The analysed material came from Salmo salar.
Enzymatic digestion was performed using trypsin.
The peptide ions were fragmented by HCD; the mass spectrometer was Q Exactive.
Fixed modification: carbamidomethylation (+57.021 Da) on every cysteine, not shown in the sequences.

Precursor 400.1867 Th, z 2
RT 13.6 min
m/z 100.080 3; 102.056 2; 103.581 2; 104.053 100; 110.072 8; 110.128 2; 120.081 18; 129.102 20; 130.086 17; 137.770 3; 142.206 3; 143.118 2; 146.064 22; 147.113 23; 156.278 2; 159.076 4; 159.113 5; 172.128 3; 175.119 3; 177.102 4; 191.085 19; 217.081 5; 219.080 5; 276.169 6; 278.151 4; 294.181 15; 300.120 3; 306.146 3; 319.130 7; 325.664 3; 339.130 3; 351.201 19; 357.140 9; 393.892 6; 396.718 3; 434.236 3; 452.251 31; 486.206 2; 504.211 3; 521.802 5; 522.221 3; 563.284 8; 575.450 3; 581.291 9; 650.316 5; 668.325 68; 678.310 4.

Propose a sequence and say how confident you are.
1) MSETGFK (99%)

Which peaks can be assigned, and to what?
104.053,imm M
668.325,y6
452.251,y4
147.113,y1
129.102,y1-18
191.085,a2
351.201,y3
120.081,imm F
130.086,y1-17
294.181,y2
581.291,y5
563.284,y5-18
276.169,y2-18
219.080,b2
217.081,internal SE
650.316,y6-18
159.076,internal TG
325.664,y6-18(2+)
306.146,internal TGF
434.236,y4-18
102.056,imm E

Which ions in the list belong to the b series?
b2.

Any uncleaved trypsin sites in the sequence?
No site was missed.